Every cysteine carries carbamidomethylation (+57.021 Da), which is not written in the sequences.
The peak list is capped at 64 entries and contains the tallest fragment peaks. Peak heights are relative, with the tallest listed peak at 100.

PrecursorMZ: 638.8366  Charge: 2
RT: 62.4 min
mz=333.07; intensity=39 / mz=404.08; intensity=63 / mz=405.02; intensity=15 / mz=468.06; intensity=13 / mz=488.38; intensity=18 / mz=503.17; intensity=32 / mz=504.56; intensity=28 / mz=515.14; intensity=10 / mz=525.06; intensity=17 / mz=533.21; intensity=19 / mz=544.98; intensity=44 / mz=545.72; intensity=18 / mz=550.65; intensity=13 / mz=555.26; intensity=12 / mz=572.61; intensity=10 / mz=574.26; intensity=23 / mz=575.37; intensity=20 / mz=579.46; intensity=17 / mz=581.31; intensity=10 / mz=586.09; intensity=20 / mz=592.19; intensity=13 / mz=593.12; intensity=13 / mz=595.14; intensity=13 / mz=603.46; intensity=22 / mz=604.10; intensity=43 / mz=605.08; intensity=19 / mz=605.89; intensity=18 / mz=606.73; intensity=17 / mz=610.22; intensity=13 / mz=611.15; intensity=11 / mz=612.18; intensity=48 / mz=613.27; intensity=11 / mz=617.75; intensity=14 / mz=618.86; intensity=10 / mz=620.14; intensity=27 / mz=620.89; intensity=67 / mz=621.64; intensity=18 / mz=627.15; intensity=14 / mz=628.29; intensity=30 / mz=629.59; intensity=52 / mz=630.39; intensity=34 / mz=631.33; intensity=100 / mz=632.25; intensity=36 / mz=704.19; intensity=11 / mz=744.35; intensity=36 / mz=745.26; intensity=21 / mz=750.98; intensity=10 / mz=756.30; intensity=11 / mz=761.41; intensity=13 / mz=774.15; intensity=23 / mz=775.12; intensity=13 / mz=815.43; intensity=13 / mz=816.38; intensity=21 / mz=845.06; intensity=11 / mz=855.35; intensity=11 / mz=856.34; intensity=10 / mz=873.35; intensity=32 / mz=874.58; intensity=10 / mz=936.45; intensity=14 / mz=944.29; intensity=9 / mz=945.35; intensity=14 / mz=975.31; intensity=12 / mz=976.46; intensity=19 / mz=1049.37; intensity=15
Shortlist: {"STLCALGAVASAR": "very strong"}
Formula: C52H93N17O18S | Share of listed intensity explained: 41% | Bonds covered: 9 of 12 | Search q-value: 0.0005
Fragment matches: y3 +SAR = 333.07, y4 +A = 404.08, y5 +V = 503.17, y6 +A = 574.26, y7 +G = 631.33, y8 +L = 744.35, y9 +A = 815.43, y10 +C = 975.31, y10²⁺ = 488.38, y11²⁺ +L = 544.98, b5 = 533.21, b9 = 873.35, b5-H2O = 515.14, b8-H2O = 756.30, b9-H2O = 855.35, precursor-H2O²⁺ = 629.59, y4 isotope = 405.02, y7 isotope = 632.25, y8 isotope = 745.26

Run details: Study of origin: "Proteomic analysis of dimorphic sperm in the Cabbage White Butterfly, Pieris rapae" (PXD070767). Species sampled: Pieris rapae rapae. Experimental condition: health: wild-caught adult male. Proteins were subjected to digestion with trypsin. Instrument: Orbitrap Fusion Lumos (fragmentation by CID). Low-resolution MS/MS; allow 0.5 m/z on fragment masses.